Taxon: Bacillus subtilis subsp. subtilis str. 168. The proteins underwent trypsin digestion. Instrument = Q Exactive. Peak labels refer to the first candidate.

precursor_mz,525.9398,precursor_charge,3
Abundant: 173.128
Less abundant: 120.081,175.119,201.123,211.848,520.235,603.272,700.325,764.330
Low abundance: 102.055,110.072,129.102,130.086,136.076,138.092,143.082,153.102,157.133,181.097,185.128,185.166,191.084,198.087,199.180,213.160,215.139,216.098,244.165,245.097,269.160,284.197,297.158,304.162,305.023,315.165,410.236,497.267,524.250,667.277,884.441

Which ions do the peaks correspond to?
y1 175.119 | y2 304.162 | y4 520.235 | y5 667.277 | y6 764.330 | b2 201.123 | b3 315.165 | y5-CH4SO 603.272 | y6-CH4SO 700.325 | y8-CH4SO 884.441 | b3-H2O 297.158 | b5-H2O 497.267 | a2 173.128 | int LA-CO 157.133 | int LA 185.128 | int VL-CO 185.166 | int NT-H2O 198.087 | int VL 213.160 | int NT 216.098 | int PM[Oxidation] 245.097 | int VLA 284.197 | E immonium 102.055

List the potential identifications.
1. SLNTVLALPM[Oxidation]SEER [99%]

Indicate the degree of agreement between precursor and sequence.
Since the calculated m/z is 525.9397, the error works out to +0.1 ppm.

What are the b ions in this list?
b2 and b3.